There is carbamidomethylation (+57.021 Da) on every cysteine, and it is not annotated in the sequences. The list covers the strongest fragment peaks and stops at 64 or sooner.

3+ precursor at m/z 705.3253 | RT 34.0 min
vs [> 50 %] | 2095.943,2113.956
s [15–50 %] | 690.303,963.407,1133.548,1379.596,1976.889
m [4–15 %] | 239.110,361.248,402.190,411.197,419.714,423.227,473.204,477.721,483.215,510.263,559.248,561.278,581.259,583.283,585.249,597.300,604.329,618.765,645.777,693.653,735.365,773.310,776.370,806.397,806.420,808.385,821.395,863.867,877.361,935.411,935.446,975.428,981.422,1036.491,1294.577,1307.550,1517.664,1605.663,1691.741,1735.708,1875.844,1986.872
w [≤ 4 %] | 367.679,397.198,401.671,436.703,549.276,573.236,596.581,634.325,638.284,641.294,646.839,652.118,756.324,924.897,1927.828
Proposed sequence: HTALSSHSCPTEAMNELTK, probability 99%
Modified residues: only the fixed ones; Calculated monoisotopic mass: 2112.9568 Da; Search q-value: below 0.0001; Precursor neutral mass: 2112.954 Da
Explained peaks: 239.110 b2 | 361.248 y3 | 367.679 b7 2+ | 402.190 b8-H2O 2+ | 411.197 b8 2+ | 423.227 b4 | 510.263 b5 | 581.259 b11-H2O 2+ | 597.300 b6 | 604.329 y5 | 638.284 y11-H2O 2+ | 645.777 b12-H2O 2+ | 690.303 b13 2+ | 735.365 y6 | 806.397 y7 | 821.395 b8 | 877.361 b16 2+ | 924.897 b17-H2O 2+ | 935.446 y8 | 963.407 b9-H2O | 975.428 b18-H2O 2+ | 981.422 b9 | 1036.491 y9 | 1133.548 y10 | 1379.596 b13 | 1517.664 y13 | 1691.741 y15 | 1735.708 b16-H2O | 1875.844 y17 | 1976.889 y18 | 2113.956 prec

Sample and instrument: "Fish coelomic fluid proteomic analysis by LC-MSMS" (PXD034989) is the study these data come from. Proteins were digested with trypsin. Instrument = timsTOF Pro.